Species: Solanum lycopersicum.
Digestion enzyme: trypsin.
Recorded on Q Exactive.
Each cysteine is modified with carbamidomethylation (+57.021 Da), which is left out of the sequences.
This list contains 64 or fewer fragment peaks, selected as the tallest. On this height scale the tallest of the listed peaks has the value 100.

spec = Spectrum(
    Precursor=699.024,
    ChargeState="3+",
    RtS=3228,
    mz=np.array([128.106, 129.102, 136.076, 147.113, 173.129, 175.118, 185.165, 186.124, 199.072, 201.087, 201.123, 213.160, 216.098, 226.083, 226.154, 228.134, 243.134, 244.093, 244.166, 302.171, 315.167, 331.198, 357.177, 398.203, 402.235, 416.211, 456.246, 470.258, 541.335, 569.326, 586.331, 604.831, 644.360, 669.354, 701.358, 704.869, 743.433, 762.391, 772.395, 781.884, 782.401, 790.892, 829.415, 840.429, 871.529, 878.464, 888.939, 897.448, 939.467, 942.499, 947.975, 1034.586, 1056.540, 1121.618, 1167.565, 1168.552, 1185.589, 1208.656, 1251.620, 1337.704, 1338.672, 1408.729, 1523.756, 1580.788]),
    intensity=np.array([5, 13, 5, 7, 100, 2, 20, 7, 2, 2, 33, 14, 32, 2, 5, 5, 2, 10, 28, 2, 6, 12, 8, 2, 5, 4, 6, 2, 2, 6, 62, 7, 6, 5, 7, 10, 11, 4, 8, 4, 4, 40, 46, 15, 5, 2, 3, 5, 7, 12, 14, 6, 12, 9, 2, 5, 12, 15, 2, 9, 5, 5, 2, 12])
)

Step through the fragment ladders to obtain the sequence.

The precursor ion at m/z 699.024 carries charge 3+, so its neutral mass is 2094.050 Da.

From the C-terminus, the y series, with water plus one proton (19.018) as its origin:
y1 147.113: +128.095 = K
y2 244.166: +97.053 = P
y3 331.198: +87.032 = S
y4 402.235: +71.037 = A
y6 644.360: +242.125 = maybe E + L/I, or K + N; order not shown
y7 743.433: +99.073 = V
y8 871.529: +128.096 = K
y9 1034.586: +163.057 = Y
y10 1121.618: +87.032 = S
y11 1208.656: +87.038 = S
y12 1337.704: +129.048 = E
y13 1408.729: +71.025 = A
y14 1523.756: +115.027 = D
y15 1580.788: +57.032 = G
Step from the final y ion to the whole peptide (MH+): 514.27 = an unread stretch

b series, read from the N-terminus, beginning at a proton (1.007):
b2 201.123: +200.116 = maybe L/I + S, or T + V; order not shown
b3 302.171: +101.048 = T
b4 416.211: +114.040 = N

b 416.211 plus y 1580.788 differs from the neutral mass plus two protons by 99.07 = V

From these steps alone: (200.116 Da)TNVGDAESSYKV(242.125 Da)ASPK.

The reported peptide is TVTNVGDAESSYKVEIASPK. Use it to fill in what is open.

200.116 Da is TV, whose residues add up to 200.116.
242.125 Da is EI, whose residues add up to 242.127.
Whole peptide: calculated 2094.048 Da, measured 2094.050.

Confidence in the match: 0.99
Fragment matches: {"y1": 147.113, "y2": 244.166, "y3": 331.198, "y4": 402.235, "y6": 644.360, "y7": 743.433, "y8": 871.529, "y9": 1034.586, "y10": 1121.618, "y11": 1208.656, "y11^2+": 604.831, "y12": 1337.704, "y12^2+": 669.354, "y13": 1408.729, "y13^2+": 704.869, "y14": 1523.756, "y14^2+": 762.391, "y15": 1580.788, "y15^2+": 790.892, "y16^2+": 840.429, "y17^2+": 897.448, "y18^2+": 947.975, "b2": 201.123, "b3": 302.171, "b4": 416.211, "y1-H2O": 129.102, "y2-H2O": 226.154, "y17-NH3^2+": 888.939, "y18-NH3^2+": 939.467, "b4-H2O": 398.203, "b15-H2O^2+": 781.884, "a2": 173.129, "internal AE": 201.087, "internal TN": 216.098, "internal EI": 243.134, "internal GDA": 244.093, "internal VTN": 315.167, "imm. Y": 136.076}
Apparently also in the isolation window: VLENLGADPSNIR, charge 2, m/z 699.37; its peaks: y1 175.118, b2 213.160, b4 456.246, b5 569.326, y5 586.331, y6 701.358, y7 772.395, y8 829.415, y9 942.499, y10 1056.540, y11 1185.589